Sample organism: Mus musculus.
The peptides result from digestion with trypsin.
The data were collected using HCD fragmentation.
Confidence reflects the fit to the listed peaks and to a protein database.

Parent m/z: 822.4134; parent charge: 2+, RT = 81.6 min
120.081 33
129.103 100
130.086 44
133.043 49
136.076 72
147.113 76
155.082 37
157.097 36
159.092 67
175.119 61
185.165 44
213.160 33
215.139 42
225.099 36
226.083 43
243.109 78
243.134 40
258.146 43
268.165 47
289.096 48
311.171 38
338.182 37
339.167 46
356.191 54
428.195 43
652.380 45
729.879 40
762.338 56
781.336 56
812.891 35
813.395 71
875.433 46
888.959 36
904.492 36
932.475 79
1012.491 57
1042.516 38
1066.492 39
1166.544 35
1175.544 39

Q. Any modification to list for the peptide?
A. No.

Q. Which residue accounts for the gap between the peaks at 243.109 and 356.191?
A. The peaks are 113.082 apart, matching leucine or isoleucine (L/I) with residue mass 113.084.

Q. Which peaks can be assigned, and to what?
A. y1 (147.113), y6 (762.338), y7 (875.433), y8 (1012.491), y9 (1175.544), b2 (243.109), b3 (356.191), y1-H2O (129.103), y1-NH3 (130.086), y2-NH3 (258.146), b2-H2O (225.099), b2-NH3 (226.083), b3-H2O (338.182), b3-NH3 (339.167), b10-NH3 (1166.544), precursor-H2O^2 (813.395), imm. Y (136.076), imm. W (159.092)

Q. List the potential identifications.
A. QNILYHLGEDWQK (99%)

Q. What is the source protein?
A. Centromere/kinetochore protein zw10 homolog (Zw10, O54692), residues 171 to 183.

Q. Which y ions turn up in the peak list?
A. y1, y6, y7, y8 and y9.

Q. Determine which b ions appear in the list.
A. b2 and b3.